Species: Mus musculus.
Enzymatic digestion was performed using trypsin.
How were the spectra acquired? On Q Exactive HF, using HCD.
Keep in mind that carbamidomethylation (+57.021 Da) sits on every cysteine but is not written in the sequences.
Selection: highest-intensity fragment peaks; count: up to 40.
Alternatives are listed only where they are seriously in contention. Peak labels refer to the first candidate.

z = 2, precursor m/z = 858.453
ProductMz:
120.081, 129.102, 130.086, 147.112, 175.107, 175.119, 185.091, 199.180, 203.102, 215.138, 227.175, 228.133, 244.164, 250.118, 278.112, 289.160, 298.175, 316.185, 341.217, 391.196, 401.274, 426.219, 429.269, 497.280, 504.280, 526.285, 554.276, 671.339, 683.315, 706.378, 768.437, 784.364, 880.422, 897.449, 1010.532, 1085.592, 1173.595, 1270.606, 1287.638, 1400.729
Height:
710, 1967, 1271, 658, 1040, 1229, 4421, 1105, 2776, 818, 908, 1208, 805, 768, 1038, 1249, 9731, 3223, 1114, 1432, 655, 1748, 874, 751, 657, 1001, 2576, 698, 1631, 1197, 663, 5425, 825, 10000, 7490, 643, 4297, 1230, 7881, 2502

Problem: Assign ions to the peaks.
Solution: y1 (175.119); y2 (289.160); y3 (426.219); y4 (554.276); y5 (683.315); y6 (784.364); y7 (897.449); y8 (1010.532); y9 (1173.595); y10 (1287.638); y11 (1400.729); b2 (203.102); b3 (316.185); b4 (429.269); b6 (706.378); y7-NH3 (880.422); y10-NH3 (1270.606); b2-H2O (185.091); b3-H2O (298.175); b5-NH3 (526.285); a2 (175.107); a4 (401.274); internal-LL-CO (199.180); internal-TL (215.138); internal-LL (227.175); internal-LN (228.133); internal-NY-CO (250.118); internal-NY (278.112); internal-LLN (341.217); internal-LNY (391.196); internal-LLNY (504.280)

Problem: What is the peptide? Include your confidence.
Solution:
1. TTLLNYILTEQHNR - confident, 99%

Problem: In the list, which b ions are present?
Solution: b2, b3, b4 and b6.

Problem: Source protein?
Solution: Zinc-regulated GTPase metalloprotein activator 1 (Zng1, Q8VEH6), residues 54 to 67.

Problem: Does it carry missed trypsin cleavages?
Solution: Zero.

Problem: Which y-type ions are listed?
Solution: y1, y2, y3, y4, y5, y6, y7, y8, y9, y10 and y11.